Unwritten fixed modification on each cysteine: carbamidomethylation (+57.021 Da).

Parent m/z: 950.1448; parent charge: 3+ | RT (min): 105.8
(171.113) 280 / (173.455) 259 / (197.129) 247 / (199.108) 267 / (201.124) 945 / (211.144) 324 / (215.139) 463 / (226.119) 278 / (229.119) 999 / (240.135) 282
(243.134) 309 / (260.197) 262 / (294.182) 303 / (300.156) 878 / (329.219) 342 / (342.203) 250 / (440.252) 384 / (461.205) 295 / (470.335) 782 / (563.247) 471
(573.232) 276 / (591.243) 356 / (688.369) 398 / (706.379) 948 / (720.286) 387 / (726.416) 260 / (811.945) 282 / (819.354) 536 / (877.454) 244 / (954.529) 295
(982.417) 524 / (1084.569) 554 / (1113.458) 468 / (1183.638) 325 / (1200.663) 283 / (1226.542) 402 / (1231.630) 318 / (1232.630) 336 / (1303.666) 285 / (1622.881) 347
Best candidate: DSN(-17.03)KYEVYMLPTLQVSYKPTDFVK
Confidence: 35%
Alternative assignments: none of these, 65%
What each peak is: 197.13 y3++ | 440.25 internal PTLQ | 461.21 internal PTDF | 563.25 a5+ | 573.23 b5-H2O+ | 591.24 b5+ | 688.37 y6-H2O+ | 706.38 y6+ | 720.29 b6+ | 811.95 y14++ | 819.35 b7+ | 982.42 b8+ | 1084.57 y9+ | 1113.46 b9+ | 1183.64 y10+ | 1226.54 b10+ | 1622.88 y14+

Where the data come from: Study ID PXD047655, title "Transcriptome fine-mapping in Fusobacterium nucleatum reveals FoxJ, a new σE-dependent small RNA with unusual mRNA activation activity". Source species: Fusobacterium nucleatum subsp. nucleatum ATCC 23726. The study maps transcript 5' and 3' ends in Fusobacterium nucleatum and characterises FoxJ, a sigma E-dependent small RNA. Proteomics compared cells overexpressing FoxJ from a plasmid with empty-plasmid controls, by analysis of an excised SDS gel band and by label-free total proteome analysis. The sample: strain: ATCC 23726; material: cells; genome: NZ_CP028109.1. The protein sample was treated with trypsin for digestion. Measured on Orbitrap Fusion (HCD).